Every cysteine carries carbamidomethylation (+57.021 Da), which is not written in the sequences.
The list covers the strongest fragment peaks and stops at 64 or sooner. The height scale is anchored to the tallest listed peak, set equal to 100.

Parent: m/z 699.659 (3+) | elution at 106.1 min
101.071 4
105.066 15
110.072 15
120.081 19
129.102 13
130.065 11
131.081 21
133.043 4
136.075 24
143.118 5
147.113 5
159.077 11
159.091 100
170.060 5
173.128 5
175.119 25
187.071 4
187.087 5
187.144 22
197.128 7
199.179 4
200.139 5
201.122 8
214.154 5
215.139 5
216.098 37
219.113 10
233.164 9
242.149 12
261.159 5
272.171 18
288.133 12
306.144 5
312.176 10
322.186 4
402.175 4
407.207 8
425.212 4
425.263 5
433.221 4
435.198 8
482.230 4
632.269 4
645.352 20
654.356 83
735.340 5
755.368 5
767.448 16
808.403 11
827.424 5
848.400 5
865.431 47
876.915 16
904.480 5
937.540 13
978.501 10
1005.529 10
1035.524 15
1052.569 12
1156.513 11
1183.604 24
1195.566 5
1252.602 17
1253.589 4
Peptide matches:
1. SAWGGEGSLGCGIGYGYLHR	0.99
Modifications: only the fixed ones | Chemical formula: C92H133N27O28S | Theoretical neutral mass: 2095.9534 Da | Protein's organism: Homo sapiens | Measured neutral mass: 2095.955 Da | Specificity: one end was not made by the enzyme | Order not shown by the fragments: S1-A2, G5-E6, G7-L9, G16-Y17
Fragment ions:
101.071 4 unassigned
105.066 15 unassigned
110.072 15 Imm-H
120.081 19 unassigned
129.102 13 unassigned
130.065 11 unassigned
131.081 21 a2
133.043 4 Imm-C(cam)
136.075 24 Imm-Y
143.118 5 unassigned
147.113 5 unassigned
159.077 11 b2
159.091 100 Imm-W
170.060 5 unassigned
173.128 5 int(SL-CO)
175.119 25 y1
187.071 4 int(GE)
187.087 5 unassigned
187.144 22 unassigned
197.128 7 unassigned
199.179 4 unassigned
200.139 5 unassigned
201.122 8 int(SL)
214.154 5 unassigned
215.139 5 unassigned
216.098 37 unassigned
219.113 10 unassigned
233.164 9 unassigned
242.149 12 unassigned
261.159 5 unassigned
272.171 18 unassigned
288.133 12 unassigned
306.144 5 unassigned
312.176 10 y2
322.186 4 unassigned
402.175 4 b4
407.207 8 unassigned
425.212 4 unassigned
425.263 5 y3
433.221 4 y7++
435.198 8 unassigned
482.230 4 unassigned
632.269 4 unassigned
645.352 20 y5
654.356 83 unassigned
735.340 5 unassigned
755.368 5 y14++
767.448 16 unassigned
808.403 11 y6
827.424 5 unassigned
848.400 5 y16++
865.431 47 y7
876.915 16 y17++
904.480 5 unassigned
937.540 13 unassigned
978.501 10 y8
1005.529 10 unassigned
1035.524 15 y9
1052.569 12 unassigned
1156.513 11 unassigned
1183.604 24 unassigned
1195.566 5 y10
1252.602 17 y11
1253.589 4 unassigned

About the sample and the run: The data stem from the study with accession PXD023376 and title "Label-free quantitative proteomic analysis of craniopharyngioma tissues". This one is from Homo sapiens. Recorded for this sample: material: tumor tissue; clinical group: adamantinomatous craniopharyngioma. Protease used: trypsin. Note that the data were acquired on Q Exactive Plus with HCD fragmentation.